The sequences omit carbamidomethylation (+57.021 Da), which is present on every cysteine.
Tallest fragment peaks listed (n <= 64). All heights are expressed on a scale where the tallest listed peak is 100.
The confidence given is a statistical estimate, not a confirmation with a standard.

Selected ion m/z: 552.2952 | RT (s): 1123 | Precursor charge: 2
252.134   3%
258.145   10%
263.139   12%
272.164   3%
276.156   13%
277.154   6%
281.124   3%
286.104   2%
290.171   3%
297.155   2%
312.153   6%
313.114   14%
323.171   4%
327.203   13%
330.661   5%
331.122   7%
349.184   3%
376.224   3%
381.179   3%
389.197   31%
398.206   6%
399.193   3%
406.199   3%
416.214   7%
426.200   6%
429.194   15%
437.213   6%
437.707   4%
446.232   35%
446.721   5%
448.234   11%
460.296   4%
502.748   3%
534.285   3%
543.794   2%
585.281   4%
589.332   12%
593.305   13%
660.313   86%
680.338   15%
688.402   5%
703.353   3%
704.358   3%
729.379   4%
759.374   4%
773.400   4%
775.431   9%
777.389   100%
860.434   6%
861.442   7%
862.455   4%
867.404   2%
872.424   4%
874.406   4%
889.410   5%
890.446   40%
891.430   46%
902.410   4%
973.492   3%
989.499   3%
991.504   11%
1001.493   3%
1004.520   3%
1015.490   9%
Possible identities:
1. VLNPSFPSSR [99%]
Modifications: none
Theoretical neutral mass: 1102.5771 Da
Explained intensity: 41%
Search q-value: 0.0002
Protein match: non-specific serine/threonine protein kinase (MXAN_2680, Q1D8X6)
Residues: 59-68
Protein's organism: Myxococcus xanthus
Residues whose order the peaks leave open: S8-R10
Identified fragments:
297.155 → y5²⁺
327.203 → b3
349.184 → y3
389.197 → y7²⁺
437.213 → y8-H2O²⁺
437.707 → y8-NH3²⁺
446.232 → y4
593.305 → y5
680.338 → y6
759.374 → y7-H2O
777.389 → y7
874.406 → y8-NH3
891.430 → y8
1004.520 → y9
Probably mixed in: GGESIPDLCR, 2+, precursor 552.26. Ions: b4 331.122, y3 448.234, y5 660.313, y6 773.400, y7 860.434

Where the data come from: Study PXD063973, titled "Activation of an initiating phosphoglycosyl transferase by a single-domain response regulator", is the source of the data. The sample was taken from Myxococcus xanthus DK 1622. Conditions of this sample: strain: DK1622 background; material: cells. The proteins had been digested by trypsin. Instrument: Orbitrap Exploris 480, HCD.